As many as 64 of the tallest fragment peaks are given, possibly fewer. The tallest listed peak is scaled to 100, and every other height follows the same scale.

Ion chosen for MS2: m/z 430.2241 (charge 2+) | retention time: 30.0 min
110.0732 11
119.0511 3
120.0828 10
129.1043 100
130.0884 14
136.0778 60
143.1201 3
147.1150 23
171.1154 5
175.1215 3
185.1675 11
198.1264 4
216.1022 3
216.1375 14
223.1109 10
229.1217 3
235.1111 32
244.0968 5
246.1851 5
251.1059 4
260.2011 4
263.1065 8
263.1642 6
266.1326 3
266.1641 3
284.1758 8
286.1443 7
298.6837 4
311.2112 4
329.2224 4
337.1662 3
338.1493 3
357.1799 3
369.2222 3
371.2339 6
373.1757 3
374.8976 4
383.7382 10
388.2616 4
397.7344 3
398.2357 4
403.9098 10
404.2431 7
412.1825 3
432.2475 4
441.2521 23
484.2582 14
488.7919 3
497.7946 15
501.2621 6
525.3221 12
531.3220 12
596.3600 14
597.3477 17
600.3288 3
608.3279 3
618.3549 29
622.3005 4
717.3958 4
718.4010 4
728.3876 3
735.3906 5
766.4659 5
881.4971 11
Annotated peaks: 235.1111 = a2+, 147.1150 = y1+, 130.0884 = y1-NH3+, 484.2582 = y4+, 110.0732 = Imm-H, 120.0828 = Imm-F, 263.1065 = b2+, 284.1758 = y2+
Proposed sequence: DFIAEHK, 95%
Mass error: +11.7 ppm
Cleavages seen: 4 of 6
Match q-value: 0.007
Protein match: Isoleucyl-tRNA synthetase (BTBSAS_30070, A0A291KEF0)
Location: 24-30
Organism: Brochothrix thermosphacta

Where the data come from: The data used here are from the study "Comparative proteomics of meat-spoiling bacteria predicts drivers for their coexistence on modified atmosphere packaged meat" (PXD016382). Sample details: material: bacterial cells; medium: meat simulation medium; time: exponential growth phase. The peptides come from proteins digested with trypsin. Instrument used: Q Exactive HF-X. Fragmentation used: HCD.